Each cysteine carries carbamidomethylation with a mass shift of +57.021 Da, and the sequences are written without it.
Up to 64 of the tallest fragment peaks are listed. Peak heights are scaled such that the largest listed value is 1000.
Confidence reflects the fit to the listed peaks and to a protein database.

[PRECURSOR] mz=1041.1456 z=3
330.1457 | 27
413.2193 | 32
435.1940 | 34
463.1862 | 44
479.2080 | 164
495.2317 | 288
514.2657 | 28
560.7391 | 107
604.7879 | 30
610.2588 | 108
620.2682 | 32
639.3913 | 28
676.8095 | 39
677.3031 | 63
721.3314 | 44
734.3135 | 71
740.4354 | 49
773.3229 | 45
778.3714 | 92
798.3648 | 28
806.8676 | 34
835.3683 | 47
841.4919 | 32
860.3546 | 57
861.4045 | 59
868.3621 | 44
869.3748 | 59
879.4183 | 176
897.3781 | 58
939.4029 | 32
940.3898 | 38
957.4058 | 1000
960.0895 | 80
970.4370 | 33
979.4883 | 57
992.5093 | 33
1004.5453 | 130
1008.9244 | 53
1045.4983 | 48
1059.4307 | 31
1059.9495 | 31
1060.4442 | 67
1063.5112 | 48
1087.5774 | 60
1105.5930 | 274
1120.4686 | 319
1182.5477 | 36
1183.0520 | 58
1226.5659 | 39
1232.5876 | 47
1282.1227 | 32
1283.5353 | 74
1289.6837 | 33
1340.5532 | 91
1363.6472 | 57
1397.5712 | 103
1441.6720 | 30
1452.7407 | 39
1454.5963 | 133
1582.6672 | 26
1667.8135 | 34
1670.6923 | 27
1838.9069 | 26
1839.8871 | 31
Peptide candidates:
* LLPPFATTYTPSYSGAGGGYYPSYDPNGHA	99%
Molecular formula: C145H197N33O45
Monoisotopic mass: 3120.4141 Da
Matched intensity: 66%
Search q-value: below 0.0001
From protein: cytochrome-c oxidase (ctaC2, A0A0D8FR91)
Residues: 273-302
Observed mass: 3120.415 Da
Specificity: one end was not made by the enzyme
Matched peaks: 495.2317 y5 | 610.2588 y6 | 773.3229 y7 | 860.3546 y8 | 957.4058 y9 | 479.2080 y9++ | 1120.4686 y10 | 560.7391 y10++ | 1283.5353 y11 | 1340.5532 y12 | 1397.5712 y13 | 1454.5963 y14 | 1582.6672 y16 | 1008.9244 y20++ | 639.3913 b6 | 740.4354 b7 | 841.4919 b8 | 1004.5453 b9 | 1105.5930 b10 | 1289.6837 b12 | 1452.7407 b13 | 1838.9069 b19 | 939.4029 y9-H2O | 940.3898 y9-NH3 | 1087.5774 b10-H2O | 413.2193 int(PPFA) | 463.1862 int(PSYD) | 514.2657 int(PPFAT)

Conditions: The sample comes from Ferrimicrobium acidiphilum DSM 19497. Conditions of this sample: strain: DSM 19497; material: cells. Enzymatic digestion was performed using trypsin. Precursors were fragmented using HCD; instrument: Orbitrap Fusion.